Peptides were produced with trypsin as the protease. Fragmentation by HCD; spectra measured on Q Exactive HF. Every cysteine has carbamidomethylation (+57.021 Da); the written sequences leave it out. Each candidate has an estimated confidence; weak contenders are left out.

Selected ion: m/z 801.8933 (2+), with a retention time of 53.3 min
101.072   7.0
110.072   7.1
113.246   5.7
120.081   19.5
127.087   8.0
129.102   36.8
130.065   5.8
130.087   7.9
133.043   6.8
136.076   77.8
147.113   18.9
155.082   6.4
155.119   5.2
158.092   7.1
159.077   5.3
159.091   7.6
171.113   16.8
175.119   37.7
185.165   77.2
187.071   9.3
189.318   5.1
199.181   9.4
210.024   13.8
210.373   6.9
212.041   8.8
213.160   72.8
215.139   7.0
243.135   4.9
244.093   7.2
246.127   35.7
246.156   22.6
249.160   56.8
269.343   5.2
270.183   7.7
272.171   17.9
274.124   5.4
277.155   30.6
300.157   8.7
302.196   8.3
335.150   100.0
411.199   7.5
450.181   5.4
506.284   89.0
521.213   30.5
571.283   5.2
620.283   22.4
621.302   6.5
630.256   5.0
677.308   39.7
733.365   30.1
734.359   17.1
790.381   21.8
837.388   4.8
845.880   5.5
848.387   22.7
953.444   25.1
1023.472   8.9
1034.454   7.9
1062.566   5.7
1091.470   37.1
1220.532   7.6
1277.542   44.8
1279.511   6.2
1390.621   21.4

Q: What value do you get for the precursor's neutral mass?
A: Computed: 1601.772 Da. Method: (m/z − 1.00728) × 2.

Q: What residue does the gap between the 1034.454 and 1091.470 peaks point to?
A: The difference is 57.016, which corresponds to glycine (G), residue mass 57.021.

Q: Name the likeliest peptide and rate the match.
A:
1) IVIGEGGEDLVADCR | 99%

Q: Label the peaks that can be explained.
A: 335.150 is y2 | 185.165 is a2 | 213.160 is b2 | 1277.542 is y12 | 175.119 is y1 | 1091.470 is y10 | 521.213 is y4 | 733.365 is y6 | 848.387 is y7 | 620.283 is y5 | 1390.621 is y13 | 171.113 is IG internal | 187.071 is GE internal | 300.157 is IGE internal | 1034.454 is y9 | 270.183 is VIG internal | 1220.532 is y11 | 244.093 is GEG internal | 158.092 is y1-NH3 | 133.043 is C(cam) immonium | 450.181 is y3 | 159.077 is GE-CO internal

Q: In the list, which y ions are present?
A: y1, y2, y3, y4, y5, y6, y7, y9, y10, y11, y12 and y13.

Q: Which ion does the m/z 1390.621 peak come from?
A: You are looking at y13 at m/z 1390.621, which corresponds to the last 13 residues (IGEGGEDLVADCR), charge 1+.